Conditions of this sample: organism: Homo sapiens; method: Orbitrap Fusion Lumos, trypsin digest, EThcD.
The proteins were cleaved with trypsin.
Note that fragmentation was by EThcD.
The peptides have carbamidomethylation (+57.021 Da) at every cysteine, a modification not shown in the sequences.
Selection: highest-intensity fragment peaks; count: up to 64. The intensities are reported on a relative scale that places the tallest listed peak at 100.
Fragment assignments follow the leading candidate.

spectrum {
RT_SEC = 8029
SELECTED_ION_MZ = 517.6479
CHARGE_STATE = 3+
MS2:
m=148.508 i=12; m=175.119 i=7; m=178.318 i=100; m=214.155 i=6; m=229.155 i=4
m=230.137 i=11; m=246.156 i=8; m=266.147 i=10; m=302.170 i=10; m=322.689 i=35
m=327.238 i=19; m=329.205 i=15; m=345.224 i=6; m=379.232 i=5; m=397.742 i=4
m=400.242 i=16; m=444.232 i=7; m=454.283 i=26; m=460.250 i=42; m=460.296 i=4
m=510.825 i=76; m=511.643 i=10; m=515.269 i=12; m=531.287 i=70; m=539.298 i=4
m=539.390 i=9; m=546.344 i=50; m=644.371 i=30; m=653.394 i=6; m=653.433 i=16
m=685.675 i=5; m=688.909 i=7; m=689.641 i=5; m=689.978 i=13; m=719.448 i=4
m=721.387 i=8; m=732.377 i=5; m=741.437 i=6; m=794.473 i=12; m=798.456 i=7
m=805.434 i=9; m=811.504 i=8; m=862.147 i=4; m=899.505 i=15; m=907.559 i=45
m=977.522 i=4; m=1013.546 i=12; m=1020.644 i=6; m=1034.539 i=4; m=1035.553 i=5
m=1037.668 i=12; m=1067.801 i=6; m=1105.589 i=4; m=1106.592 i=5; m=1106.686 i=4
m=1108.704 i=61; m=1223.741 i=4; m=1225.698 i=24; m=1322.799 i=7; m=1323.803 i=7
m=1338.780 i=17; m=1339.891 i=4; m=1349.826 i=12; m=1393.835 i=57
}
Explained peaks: y1 = 175.119; c2 = 214.155; z2 = 230.137; y2 = 246.156; y5++ = 266.147; y6++ = 322.689; c3 = 327.238; z3 = 329.205; y3 = 345.224; y7++ = 379.232; z4 = 444.232; y4 = 460.250; parent-H2O+++ = 511.643; z5 = 515.269; y5 = 531.287; c5 = 539.390; y6 = 644.371; c6 = 653.433; b7-H2O = 719.448; z7 = 741.437; b8 = 794.473; z8 = 798.456; c8 = 811.504; z9 = 899.505; b9 = 907.559; z10 = 1013.546; b10 = 1020.644; c10 = 1037.668; c11 = 1108.704; c12 = 1223.741; z12 = 1225.698; c13 = 1322.799; c13 M+1 = 1323.803; z13 = 1338.780; c14 = 1393.835
Candidate peptides:
- VPLLVNTGLLADVAR 99%
Modifications: none
Explained intensity: 60%
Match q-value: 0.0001
Neutral mass: 1549.922 Da